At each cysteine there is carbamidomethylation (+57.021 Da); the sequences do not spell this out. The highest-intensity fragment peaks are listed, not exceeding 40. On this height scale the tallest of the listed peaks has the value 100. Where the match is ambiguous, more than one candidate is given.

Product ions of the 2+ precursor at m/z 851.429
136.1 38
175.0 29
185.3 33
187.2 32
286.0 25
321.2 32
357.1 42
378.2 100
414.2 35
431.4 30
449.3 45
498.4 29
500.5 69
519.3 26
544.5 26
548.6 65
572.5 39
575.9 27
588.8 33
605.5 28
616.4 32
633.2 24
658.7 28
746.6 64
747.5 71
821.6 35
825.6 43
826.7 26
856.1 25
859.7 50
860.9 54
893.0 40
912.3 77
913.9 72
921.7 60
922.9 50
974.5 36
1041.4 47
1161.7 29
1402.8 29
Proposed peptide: VYDVAIESPLDPMPR - 98%
Modified residues: none | Molecular formula: C76H120N18O24S | Monoisotopic mass: 1700.8444 Da | Share of listed intensity explained: 29% | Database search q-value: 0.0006 | From protein: L-threonine dehydratase (ilvA, A0A2N9AQA7) | Protein positions: 53-67 | Protein's organism: Methylorubrum extorquens | Measured neutral mass: 1700.843 Da | Order not shown by the fragments: V1-D3, V4-I6, L10-D11, P12-P14
Fragment assignments:
136.1 38 immonium Y
175.0 29 y1
185.3 33 ?
187.2 32 ?
286.0 25 ?
321.2 32 ?
357.1 42 ?
378.2 100 b3
414.2 35 ?
431.4 30 ?
449.3 45 ?
498.4 29 ?
500.5 69 y4
519.3 26 ?
544.5 26 ?
548.6 65 ?
572.5 39 ?
575.9 27 ?
588.8 33 ?
605.5 28 ?
616.4 32 ?
633.2 24 a6
658.7 28 ?
746.6 64 ?
747.5 71 ?
821.6 35 ?
825.6 43 y7
826.7 26 y7 M+1
856.1 25 ?
859.7 50 ?
860.9 54 ?
893.0 40 ?
912.3 77 y8
913.9 72 ?
921.7 60 ?
922.9 50 ?
974.5 36 b9
1041.4 47 y9
1161.7 29 ?
1402.8 29 ?

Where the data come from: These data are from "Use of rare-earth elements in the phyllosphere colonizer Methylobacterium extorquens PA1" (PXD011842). The sample originates from Methylorubrum extorquens PA1. Proteins were digested with trypsin. The spectra come from Orbitrap Fusion, and fragmentation was by HCD. The fragment scans are low resolution (about ±0.5 m/z).